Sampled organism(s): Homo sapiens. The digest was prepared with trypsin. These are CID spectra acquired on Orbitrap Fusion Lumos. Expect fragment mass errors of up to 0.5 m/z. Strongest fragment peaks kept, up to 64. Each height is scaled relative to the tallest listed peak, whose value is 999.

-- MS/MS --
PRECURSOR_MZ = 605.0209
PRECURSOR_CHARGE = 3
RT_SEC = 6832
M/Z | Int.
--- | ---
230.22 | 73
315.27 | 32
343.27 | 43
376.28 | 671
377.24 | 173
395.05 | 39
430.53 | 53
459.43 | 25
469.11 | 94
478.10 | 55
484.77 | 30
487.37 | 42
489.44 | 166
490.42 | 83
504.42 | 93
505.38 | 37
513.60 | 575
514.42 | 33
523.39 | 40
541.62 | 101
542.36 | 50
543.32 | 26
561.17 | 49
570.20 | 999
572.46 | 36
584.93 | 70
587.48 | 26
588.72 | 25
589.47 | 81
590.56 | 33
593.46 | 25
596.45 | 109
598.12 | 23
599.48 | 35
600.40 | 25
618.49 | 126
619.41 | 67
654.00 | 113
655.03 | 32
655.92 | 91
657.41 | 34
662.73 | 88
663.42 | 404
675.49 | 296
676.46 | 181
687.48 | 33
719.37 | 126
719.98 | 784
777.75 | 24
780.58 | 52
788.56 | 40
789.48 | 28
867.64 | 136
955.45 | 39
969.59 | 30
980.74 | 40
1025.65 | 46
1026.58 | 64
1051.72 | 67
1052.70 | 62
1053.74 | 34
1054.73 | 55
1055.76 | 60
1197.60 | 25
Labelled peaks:
- 376.28: y(1) +K[+229.1629]
- 489.44: y(2) +L
- 618.49: y(3) +E
- 675.49: y(4) +G
- 788.56: y(5) +I
- 430.53: y(6)^2+ +A
- 523.39: y(8)^2+ +SV
- 542.36: b(3) +[+229.1629]-NPT
- 1025.65: b(8)
- 513.60: b(8)^2+
- 570.20: b(9)^2+ +I
- 662.73: b(11)^2+ +GE
- 719.37: b(12)^2+ +L
- 657.41: y(4)-18
- 469.11: b(7)-18^2+
- 504.42: b(8)-18^2+
- 589.47: b(10)-18^2+
- 654.00: b(11)-18^2+
- 377.24: y(1) iso1
- 619.41: y(3) iso1
Peptide call: [+229.1629]-NPTPESVAIGELK[+229.1629]
Posterior probability: 98%
Modifications: a TMT 6/10/11-plex tag on the N-terminus and a TMT 6/10/11-plex tag on K13
Calculated monoisotopic mass: 1812.0399 Da
Error: +0.6 ppm
Matched intensity: 54%
Observed mass: 1812.041 Da
Residues whose order the peaks leave open: N1-T3, P4-E5, S6-V7